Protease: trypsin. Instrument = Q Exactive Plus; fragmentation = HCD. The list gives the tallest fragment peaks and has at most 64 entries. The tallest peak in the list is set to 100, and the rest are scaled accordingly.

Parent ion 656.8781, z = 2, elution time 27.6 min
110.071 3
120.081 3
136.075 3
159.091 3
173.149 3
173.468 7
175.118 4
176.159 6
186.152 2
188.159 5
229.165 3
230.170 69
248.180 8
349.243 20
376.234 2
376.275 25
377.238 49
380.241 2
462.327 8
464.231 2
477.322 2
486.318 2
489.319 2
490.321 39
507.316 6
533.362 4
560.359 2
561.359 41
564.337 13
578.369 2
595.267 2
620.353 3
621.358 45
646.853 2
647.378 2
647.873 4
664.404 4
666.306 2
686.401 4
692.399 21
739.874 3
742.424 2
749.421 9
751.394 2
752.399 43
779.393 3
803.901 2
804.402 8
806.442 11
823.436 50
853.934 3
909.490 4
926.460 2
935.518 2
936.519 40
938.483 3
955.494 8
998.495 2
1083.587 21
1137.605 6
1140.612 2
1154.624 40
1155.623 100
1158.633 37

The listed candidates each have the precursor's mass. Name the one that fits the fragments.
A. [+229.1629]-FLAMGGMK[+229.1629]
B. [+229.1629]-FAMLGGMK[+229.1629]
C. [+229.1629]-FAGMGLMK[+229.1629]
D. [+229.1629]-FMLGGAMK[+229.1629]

A.

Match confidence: 99%
Identified fragments: tag ion 230.170 | y6 823.436 | b1 377.238 | y4 621.358 | y5 752.399 | b3 561.359 | y7 936.519 | b2 490.321 | y1 376.275 | b4 692.399 | a1 349.243 | y3 564.337 | b6 806.442 | b5 749.421 | a2 462.327 | y2 507.316 | a4 664.404 | a3 533.362 | p-18^2+ 647.873 | imm(F) 120.081